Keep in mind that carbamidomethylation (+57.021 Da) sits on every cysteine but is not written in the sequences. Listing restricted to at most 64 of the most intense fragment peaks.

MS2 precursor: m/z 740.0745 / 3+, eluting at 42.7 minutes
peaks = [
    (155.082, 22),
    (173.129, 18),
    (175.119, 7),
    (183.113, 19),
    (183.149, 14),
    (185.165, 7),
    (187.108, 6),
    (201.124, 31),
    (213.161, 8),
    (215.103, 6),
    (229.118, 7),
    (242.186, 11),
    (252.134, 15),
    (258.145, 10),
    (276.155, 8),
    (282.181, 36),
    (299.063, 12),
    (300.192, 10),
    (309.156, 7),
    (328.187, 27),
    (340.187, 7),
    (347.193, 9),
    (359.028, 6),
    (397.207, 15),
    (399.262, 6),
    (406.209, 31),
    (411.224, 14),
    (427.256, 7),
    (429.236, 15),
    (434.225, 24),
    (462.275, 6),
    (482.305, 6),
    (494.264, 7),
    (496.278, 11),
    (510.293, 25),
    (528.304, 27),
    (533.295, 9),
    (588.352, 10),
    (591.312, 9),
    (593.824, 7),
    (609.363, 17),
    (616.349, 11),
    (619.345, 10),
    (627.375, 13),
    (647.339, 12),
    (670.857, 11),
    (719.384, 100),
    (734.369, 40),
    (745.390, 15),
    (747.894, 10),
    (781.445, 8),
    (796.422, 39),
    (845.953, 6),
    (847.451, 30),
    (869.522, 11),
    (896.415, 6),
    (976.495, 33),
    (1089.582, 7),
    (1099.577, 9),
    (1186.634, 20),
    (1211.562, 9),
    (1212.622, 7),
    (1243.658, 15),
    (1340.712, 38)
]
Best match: VTVLDVPGPPGPIEISNVSAEK
Confidence in the match: 0.99
Other possibilities: none
PTMs: none; Error: +5.6 ppm; Cleavages seen: 18 of 21; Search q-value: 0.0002; Measured neutral mass: 2217.202 Da; Order not shown by the fragments: V1-T2, L4-D5, E21-K22
Peaks accounted for:
719.384 y14++
734.369 y7
796.422 y16++
1340.712 y13
282.181 b3-H2O
976.495 y9
406.209 internal PGPPG
201.124 b2
847.451 y8
528.304 b5
328.187 internal VLD
510.293 b5-H2O
434.225 y4
155.082 internal PG
1186.634 y11
183.113 b2-H2O
173.129 a2
609.363 b6-H2O
252.134 internal PGP
429.236 internal TVLD
397.207 internal GPIE
1243.658 y12
627.375 b6
647.339 y6
670.857 y13++
747.894 y15++
300.192 b3
258.145 y2-H2O
347.193 y3
533.295 y5
591.312 internal PPGPIE
781.445 b8
213.161 internal VL
276.155 y2
340.187 internal PIE
427.256 internal VLDV
1089.582 y10
494.264 internal PGPIE
593.824 y11++
229.118 internal LD
185.165 internal VL-CO
309.156 internal GPPG
462.275 internal PPGPI
187.108 internal VS
845.953 y17++
215.103 internal DV

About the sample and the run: The origin of the sample is Sus scrofa domesticus. The sample: material: decellularized heart extracellular matrix hydrogel. Digested with trypsin. For these measurements the instrument was Q Exactive HF and fragmentation was done by HCD.